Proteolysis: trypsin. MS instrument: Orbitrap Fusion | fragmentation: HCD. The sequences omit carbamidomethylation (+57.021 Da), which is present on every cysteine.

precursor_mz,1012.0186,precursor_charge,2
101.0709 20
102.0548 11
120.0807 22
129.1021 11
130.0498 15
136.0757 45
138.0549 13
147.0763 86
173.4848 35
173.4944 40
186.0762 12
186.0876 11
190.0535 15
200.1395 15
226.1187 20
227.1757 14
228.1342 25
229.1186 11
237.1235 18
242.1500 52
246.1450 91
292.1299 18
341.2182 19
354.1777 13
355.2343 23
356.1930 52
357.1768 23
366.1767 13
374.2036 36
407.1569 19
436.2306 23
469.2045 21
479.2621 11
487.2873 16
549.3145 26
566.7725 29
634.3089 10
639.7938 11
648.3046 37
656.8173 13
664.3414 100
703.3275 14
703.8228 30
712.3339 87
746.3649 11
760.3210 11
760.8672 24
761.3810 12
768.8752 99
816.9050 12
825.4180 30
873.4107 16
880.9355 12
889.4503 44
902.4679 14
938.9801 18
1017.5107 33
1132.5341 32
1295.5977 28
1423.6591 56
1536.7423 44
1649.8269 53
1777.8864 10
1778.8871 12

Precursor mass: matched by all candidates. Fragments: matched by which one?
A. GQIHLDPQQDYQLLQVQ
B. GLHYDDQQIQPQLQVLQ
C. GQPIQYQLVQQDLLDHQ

The answer is GQIHLDPQQDYQLLQVQ, option A.

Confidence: near certain
Fragment annotation:
101.07 immonium Q
130.05 y1-NH3+
136.08 immonium Y
147.08 y1+
186.09 b2+
226.12 int PQ
227.18 int LL
228.13 y2-H2O+
229.12 y2-NH3+
242.15 int QI
246.15 y2+
292.13 int YQ
341.22 int LQV
354.18 int PQQ
355.23 int QLL
356.19 y3-H2O+
357.18 y3-NH3+
366.18 int HLD
374.20 y3+
407.16 int QDY
436.23 b4+
469.20 int DPQQ
479.26 int IHLD
487.29 y4+
549.31 b5+
566.77 b10++
639.79 b11-NH3++
648.30 b11++
664.34 b6+
703.33 b12-H2O++
703.82 b12-NH3++
712.33 b12++
760.32 int PQQDYQ
768.88 b13++
816.91 b14-NH3++
825.42 b14++
880.94 b15-NH3++
889.45 b8+
938.98 b16++
1017.51 b9+
1132.53 b10+
1295.60 b11+
1423.66 b12+
1536.74 b13+
1649.83 b14+
1777.89 b15+
1778.89 b15+ 13C